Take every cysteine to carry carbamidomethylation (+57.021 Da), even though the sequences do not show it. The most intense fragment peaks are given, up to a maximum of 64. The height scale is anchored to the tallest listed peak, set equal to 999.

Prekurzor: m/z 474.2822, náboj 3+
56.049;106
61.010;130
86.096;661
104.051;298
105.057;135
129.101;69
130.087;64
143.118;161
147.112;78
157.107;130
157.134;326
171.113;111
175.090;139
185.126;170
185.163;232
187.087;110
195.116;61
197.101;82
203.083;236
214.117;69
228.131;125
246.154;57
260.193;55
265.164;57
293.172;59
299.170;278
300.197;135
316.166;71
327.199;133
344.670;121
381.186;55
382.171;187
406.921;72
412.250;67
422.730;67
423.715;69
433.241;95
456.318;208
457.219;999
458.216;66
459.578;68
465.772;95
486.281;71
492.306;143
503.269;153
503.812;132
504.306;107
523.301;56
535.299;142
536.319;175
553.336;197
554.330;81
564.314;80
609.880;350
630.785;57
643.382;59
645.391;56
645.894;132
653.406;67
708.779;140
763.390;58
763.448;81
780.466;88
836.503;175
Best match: MALVGLGVSHPVLK
Est. probability: 0.99
Modifications: none | Chemical formula: C65H113N17O16S | Calculated monoisotopic mass: 1419.8272 Da | Bond coverage: 8 of 13 | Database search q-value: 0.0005 | Neutral mass: 1419.825 Da | Order taken from the database: G5-L6, G7-H10, P11-V12
Peak annotations:
56.049;106 ?
61.010;130 ?
86.096;661 imm(L/I)
104.051;298 imm(M)
105.057;135 ?
129.101;69 y1-H2O+
130.087;64 y1-NH3+
143.118;161 ?
147.112;78 y1+
157.107;130 ?
157.134;326 ?
171.113;111 ?
175.090;139 a2+
185.126;170 ?
185.163;232 ?
187.087;110 ?
195.116;61 ?
197.101;82 ?
203.083;236 b2+
214.117;69 ?
228.131;125 internal-GLG
246.154;57 ?
260.193;55 y2+
265.164;57 ?
293.172;59 ?
299.170;278 ?
300.197;135 ?
316.166;71 b3+
327.199;133 internal-VGLG
344.670;121 ?
381.186;55 internal-GVSH
382.171;187 ?
406.921;72 y12+++
412.250;67 ?
422.730;67 ?
423.715;69 ?
433.241;95 ?
456.318;208 y4+
457.219;999 ?
458.216;66 ?
459.578;68 ?
465.772;95 ?
486.281;71 ?
492.306;143 ?
503.269;153 ?
503.812;132 y10++
504.306;107 ?
523.301;56 ?
535.299;142 ?
536.319;175 ?
553.336;197 y11++
554.330;81 ?
564.314;80 ?
609.880;350 y12++
630.785;57 ?
643.382;59 ?
645.391;56 y13++
645.894;132 ?
653.406;67 ?
708.779;140 ?
763.390;58 ?
763.448;81 ?
780.466;88 ?
836.503;175 y8+

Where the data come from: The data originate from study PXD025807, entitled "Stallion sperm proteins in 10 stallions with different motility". Biological source: Equus caballus. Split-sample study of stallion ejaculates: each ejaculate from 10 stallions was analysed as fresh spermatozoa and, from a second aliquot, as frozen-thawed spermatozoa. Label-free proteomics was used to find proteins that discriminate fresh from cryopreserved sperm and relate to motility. Sample details: material: spermatozoa; method: reversed-phase UHPLC, positive ESI, Q-TOF, auto MS/MS, label-free. Peptides were generated by digestion with trypsin. Fragmentation was done with CID.